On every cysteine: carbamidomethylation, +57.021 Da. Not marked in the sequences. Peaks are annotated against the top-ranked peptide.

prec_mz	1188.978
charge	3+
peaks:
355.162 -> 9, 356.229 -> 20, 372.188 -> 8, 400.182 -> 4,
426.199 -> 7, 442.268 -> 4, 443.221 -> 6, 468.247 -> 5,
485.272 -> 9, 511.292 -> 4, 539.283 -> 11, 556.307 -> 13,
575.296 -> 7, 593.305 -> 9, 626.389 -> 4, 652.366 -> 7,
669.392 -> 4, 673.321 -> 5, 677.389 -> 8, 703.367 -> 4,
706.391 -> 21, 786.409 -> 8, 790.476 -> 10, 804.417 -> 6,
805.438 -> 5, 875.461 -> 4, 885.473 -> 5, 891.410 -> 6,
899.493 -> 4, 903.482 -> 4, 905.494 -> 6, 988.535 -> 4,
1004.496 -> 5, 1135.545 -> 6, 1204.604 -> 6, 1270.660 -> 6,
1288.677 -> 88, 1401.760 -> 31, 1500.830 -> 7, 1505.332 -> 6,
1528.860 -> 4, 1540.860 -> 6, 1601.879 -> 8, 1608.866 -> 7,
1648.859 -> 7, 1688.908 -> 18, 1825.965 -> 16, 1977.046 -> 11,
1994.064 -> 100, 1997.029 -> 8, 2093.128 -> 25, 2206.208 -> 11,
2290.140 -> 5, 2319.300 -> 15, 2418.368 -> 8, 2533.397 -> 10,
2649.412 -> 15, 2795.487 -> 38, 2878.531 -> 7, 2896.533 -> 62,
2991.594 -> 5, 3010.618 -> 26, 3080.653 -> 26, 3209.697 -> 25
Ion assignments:
* 677.389 = y6
* 790.476 = y7
* 905.494 = y8
* 1288.677 = y12
* 1401.760 = y13
* 1500.830 = y14
* 1601.879 = y15
* 1688.908 = y16
* 1825.965 = y17
* 1994.064 = y19
* 2093.128 = y20
* 2206.208 = y21
* 2319.300 = y22
* 2418.368 = y23
* 2533.397 = y24
* 2795.487 = y26
* 2896.533 = y27
* 3080.653 = y29
* 3209.697 = y30
* 356.229 = b3
* 485.272 = b4
* 556.307 = b5
* 669.392 = b6
* 1270.660 = y12-18
* 1977.046 = y19-17
* 988.535 = y19-18(2+)
* 2878.531 = y27-18
* 2991.594 = y28-18
* 468.247 = b4-17
* 652.366 = b6-17
* 899.493 = b8-18
* 372.188 = AK[Carbamyl]E internal
* 593.305 = PAHSTV internal
First choice: IAK[Carbamyl]EALTFDDVLLVPAHSTVLPNTADLSTQLTK (confidence 0.90)
Modified residues: carbamylation on K3
Chemical formula: C159H262N40O52
Theoretical neutral mass: 3563.9087 Da
Bonds covered: 20 of 32
From protein: Inosine-5'-monophosphate dehydrogenase (guaB, A0A330EP11)
Protein positions: 4-36
Protein's organism: Enterobacter cloacae

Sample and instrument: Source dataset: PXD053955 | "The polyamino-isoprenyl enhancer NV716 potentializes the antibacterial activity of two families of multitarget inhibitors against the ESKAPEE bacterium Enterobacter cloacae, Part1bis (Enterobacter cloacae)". The origin of the sample is Enterobacter cloacae. Proteolytic enzyme: trypsin. Acquisition instrument: Q Exactive Plus. Fragment peaks have been charge-reduced to 1+ wherever their charge could be determined.